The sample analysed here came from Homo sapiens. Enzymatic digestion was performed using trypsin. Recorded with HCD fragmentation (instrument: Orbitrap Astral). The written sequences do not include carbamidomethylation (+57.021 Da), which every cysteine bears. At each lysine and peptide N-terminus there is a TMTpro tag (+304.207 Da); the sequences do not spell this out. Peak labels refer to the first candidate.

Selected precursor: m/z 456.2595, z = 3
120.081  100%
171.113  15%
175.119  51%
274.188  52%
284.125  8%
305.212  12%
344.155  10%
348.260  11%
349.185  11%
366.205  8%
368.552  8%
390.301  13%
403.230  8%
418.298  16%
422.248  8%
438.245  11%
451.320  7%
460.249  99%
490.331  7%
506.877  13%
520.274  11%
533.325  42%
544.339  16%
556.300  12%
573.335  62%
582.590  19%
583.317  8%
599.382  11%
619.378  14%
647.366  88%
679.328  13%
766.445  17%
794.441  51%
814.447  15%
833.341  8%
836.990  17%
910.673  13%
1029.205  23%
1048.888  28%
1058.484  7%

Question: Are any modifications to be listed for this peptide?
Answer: No modifications to list.

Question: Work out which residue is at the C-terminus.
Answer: Arginine (R).

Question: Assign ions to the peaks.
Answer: 175.12: y1; 274.19: y2; 403.23: y3; 460.25: y4; 573.34: y5; 418.30: b1; 533.33: b2; 647.37: b3; 794.44: b4; 390.30: a1; 619.38: a3; 766.45: a4; 171.11: internal-LG; 120.08: imm F; 305.21: intact tag

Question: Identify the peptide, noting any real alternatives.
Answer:
1. LDNFLGEVR	99%